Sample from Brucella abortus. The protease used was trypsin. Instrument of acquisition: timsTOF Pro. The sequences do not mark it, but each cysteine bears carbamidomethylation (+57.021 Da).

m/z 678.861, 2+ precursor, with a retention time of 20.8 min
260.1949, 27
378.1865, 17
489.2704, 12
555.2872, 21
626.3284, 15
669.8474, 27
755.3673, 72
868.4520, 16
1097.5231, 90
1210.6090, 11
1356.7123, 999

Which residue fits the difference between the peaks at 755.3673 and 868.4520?
The gap comes to 113.0847. The residue that fits is leucine or isoleucine (L/I), residue mass 113.0841.

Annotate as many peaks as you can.
y2 +LK at 260.19, y4 +ND at 489.27, b5 at 555.29, b6 +A at 626.33, b7 +E at 755.37, b7++ at 378.19, b8 +L at 868.45, b10 +ND at 1097.52, b11 +L at 1210.61, precursor-H2O++ at 669.85, precursor at 1356.71

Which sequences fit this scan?
RAPTEAELNDLK
ID confidence: 99%

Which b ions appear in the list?
b5, b6, b7, b8, b10 and b11.

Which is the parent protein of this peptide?
Bifunctional purine biosynthesis protein PurH (purH, Q57B71), residues 409 to 420.

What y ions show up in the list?
y2 and y4.